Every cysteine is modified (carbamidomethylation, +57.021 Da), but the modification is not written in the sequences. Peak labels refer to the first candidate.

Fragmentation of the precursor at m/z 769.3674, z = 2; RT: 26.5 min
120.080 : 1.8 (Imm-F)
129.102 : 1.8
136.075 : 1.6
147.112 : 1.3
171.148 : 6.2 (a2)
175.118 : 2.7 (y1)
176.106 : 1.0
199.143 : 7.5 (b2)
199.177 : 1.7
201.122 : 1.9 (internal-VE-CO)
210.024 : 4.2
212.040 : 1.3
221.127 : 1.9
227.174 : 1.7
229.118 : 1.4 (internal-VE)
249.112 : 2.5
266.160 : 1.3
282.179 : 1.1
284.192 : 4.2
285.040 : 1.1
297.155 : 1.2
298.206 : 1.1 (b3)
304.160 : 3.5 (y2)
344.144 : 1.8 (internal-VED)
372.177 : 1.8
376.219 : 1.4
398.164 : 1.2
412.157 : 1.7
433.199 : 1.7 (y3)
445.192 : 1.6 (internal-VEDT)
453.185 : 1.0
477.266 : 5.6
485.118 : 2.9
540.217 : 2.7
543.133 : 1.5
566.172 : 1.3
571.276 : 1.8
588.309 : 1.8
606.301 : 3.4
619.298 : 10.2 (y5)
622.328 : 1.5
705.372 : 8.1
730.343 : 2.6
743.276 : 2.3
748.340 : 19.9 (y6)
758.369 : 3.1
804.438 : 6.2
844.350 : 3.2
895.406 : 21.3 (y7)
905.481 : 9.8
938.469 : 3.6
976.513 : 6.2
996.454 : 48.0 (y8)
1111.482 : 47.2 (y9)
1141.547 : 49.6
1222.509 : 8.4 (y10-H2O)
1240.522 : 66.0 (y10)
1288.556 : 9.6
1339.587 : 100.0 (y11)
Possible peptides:
- VVVEDTFESVEER, 99%
Modifications: none
Elemental formula: C66H104N16O26
Calculated monoisotopic mass: 1536.7308 Da
Error: -6.8 ppm
Intensity explained: 69%
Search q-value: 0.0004
Protein match: Uncharacterized protein (PPAR00522_LOCUS12672, A0A7S0V0C3)
Location: 318-330
Neutral mass: 1536.720 Da
Order not fixed by the main ion series: S9-V10

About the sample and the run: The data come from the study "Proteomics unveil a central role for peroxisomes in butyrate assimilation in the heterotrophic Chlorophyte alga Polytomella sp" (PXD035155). Sample organism: Polytomella sp. SAG 198.80. Experimental condition: strain: SAG 198.80; material: cells; medium: HAP medium with acetate (1 gC/L); time: exponential growth phase. Cleaved with trypsin. The instrument was Q Exactive HF.